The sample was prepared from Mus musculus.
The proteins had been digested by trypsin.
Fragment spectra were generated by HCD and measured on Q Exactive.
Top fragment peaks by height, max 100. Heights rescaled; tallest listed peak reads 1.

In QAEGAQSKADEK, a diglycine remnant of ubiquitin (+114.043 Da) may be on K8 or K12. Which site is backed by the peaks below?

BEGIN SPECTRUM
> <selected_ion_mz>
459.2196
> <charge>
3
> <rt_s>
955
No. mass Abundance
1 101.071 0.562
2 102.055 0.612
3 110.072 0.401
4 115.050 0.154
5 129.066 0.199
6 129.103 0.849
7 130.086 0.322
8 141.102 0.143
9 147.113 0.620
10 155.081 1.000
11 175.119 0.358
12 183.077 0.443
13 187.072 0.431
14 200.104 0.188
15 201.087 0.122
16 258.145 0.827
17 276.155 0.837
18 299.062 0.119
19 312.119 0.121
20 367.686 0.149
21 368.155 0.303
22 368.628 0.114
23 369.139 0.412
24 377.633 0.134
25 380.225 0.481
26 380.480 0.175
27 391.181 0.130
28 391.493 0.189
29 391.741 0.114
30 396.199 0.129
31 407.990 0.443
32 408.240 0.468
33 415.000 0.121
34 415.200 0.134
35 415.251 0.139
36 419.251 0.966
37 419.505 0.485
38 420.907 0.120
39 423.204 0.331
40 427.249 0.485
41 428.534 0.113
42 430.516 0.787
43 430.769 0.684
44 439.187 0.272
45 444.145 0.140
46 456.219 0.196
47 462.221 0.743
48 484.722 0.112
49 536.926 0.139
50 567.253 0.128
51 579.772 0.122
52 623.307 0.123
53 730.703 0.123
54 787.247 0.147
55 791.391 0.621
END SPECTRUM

It is on K8, making the peptide QAEGAQSK(gg)ADEK. Placement on K8 fits y1 at 147.113, y2 at 276.155 and y4 at 462.221; placement on K12 does not.

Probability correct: 99%
Peak identities: 147.11 (y1), 276.16 (y2), 391.18 (y3), 462.22 (y4), 791.39 (y6), 396.20 (y6^2+), 200.10 (b2), 129.10 (y1-H2O), 130.09 (y1-NH3), 258.15 (y2-H2O), 579.77 (y10-H2O^2+), 183.08 (b2-NH3), 312.12 (b3-NH3), 368.16 (b4-H2O), 369.14 (b4-NH3), 567.25 (b6-H2O), 484.72 (b9-NH3^2+), 101.07 (a1), 102.06 (imm. E)